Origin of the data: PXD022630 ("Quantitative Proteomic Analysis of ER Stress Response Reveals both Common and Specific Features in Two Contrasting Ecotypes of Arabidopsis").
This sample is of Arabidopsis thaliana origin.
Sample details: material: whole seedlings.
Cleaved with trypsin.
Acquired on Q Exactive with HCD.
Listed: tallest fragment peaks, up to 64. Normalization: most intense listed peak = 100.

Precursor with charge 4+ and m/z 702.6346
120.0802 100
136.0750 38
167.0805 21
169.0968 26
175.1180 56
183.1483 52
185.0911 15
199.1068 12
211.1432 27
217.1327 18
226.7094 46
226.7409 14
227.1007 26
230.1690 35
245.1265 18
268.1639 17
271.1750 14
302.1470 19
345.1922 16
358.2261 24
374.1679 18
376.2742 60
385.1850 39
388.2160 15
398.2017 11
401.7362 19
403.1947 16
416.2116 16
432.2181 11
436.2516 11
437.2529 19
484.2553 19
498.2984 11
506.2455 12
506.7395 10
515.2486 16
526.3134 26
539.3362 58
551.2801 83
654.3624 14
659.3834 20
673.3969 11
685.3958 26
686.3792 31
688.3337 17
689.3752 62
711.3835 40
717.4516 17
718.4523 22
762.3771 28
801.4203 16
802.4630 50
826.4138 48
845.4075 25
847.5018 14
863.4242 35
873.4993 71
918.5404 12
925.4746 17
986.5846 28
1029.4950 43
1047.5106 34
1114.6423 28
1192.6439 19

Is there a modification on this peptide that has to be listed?
Yes, it bears a TMT 6/10/11-plex tag on the N-terminus and a TMT 6/10/11-plex tag on K22.

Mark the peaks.
y1 376.2742 | y2 539.3362 | y3 654.3624 | y4 711.3835 | y5 826.4138 | y6 925.4746 | y9 1192.6439 | b1 358.2261 | b3 526.3134 | b4 689.3752 | b5 802.4630 | b6 873.4993 | b7 986.5846 | b8 1114.6423 | int(VPA) 268.1639 | int(PFG) 302.1470 | int(PFGT) 403.1947 | imm. F 120.0802 | imm. Y 136.0750 | tag ion 230.1690

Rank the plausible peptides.
[+229.1629]-QPAYLALQPFGTVPAVVDGDYK[+229.1629]
Confidence: 99%
Also possible: none close

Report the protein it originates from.
Glutathione S-transferase F9 (GSTF9, O80852), residues 41 to 62.

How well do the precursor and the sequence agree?
Referenced to the computed m/z of 702.6401, the error is -7.8 ppm.